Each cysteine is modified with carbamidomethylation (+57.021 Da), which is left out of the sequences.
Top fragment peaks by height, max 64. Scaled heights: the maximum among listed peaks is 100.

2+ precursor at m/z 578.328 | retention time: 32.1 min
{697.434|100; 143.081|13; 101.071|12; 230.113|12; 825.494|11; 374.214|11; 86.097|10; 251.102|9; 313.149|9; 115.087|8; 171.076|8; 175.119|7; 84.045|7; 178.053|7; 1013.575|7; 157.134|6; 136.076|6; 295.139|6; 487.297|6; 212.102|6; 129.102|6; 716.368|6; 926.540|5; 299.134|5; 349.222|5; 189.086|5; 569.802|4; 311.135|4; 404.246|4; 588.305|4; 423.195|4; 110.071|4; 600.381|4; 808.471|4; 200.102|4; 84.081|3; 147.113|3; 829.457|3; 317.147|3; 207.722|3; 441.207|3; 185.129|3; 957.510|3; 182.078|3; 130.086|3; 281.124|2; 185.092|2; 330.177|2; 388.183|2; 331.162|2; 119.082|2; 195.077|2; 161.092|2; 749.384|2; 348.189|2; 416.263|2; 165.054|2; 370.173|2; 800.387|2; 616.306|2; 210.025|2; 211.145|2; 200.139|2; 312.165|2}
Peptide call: AASTQPLLGAAR
Confidence in the match: firm
Theoretical neutral mass: 1154.6408 Da; Intensity explained: 69%; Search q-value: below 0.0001; Protein: Aspartate--tRNA(Asp/Asn) ligase (aspS, A0A9R0U866); Protein positions: 390-401; Protein's organism: Amycolatopsis mediterranei
Peak annotations: Imm-Q-NH3 (84.045) | Imm-L/I (86.097) | Imm-Q (101.071) | a2 (115.087) | b2 (143.081) | int ST-CO (161.092) | int ST-H2O (171.076) | y1 (175.119) | int ST (189.086) | int GAA (200.102) | int PL (211.145) | b3-H2O (212.102) | b3 (230.113) | int STQ-H2O (299.134) | b4-H2O (313.149) | int STQ (317.147) | b4 (331.162) | y7++ (349.222) | y4 (374.214) | int ASTQ (388.183) | b5-H2O (441.207) | y5 (487.297) | y6 (600.381) | y7 (697.434) | y8-NH3 (808.471) | y8 (825.494) | y9 (926.540) | y10 (1013.575)

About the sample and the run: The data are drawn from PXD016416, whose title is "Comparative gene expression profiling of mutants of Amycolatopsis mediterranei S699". Taxonomy: Amycolatopsis mediterranei S699. Sample conditions: material: cells. Proteins were proteolysed with trypsin. Mass spectrometer: Q Exactive.